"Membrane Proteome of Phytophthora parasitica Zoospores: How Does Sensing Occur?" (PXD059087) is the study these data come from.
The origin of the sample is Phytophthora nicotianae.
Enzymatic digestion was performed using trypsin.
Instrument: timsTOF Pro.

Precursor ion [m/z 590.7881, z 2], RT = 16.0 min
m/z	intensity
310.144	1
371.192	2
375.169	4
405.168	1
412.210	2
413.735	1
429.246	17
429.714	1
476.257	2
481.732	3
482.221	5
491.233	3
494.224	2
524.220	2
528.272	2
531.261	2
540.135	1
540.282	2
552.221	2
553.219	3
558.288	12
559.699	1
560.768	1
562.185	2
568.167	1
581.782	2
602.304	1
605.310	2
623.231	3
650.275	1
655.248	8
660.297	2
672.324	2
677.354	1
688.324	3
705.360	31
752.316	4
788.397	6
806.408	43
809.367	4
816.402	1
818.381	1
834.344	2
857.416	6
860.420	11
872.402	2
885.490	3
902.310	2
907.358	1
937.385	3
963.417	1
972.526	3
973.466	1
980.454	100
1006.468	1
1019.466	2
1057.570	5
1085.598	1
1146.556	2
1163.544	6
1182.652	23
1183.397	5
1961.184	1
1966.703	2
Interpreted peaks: 980.45 [y8], 806.41 [y7], 705.36 [y6], 429.25 [y4], 558.29 [y5], 788.40 [y7-H2O], 482.22 [y8-NH3++], 375.17 [b3], 752.32 [b6], 688.32 [y6-NH3], 481.73 [y8-H2O++], 540.28 [y5-H2O], 581.78 [p-H2O++], 963.42 [b8]
What it could be:
* SIC(+71.04)TFEPNAK (0.90)
Elemental formula: C51H81N13O17S
Mass error: +1.9 ppm
Bond coverage: 6 of 9
Neutral mass: 1179.562 Da
Order not fixed by the main ion series: S1-I2, P7-N8, A9-K10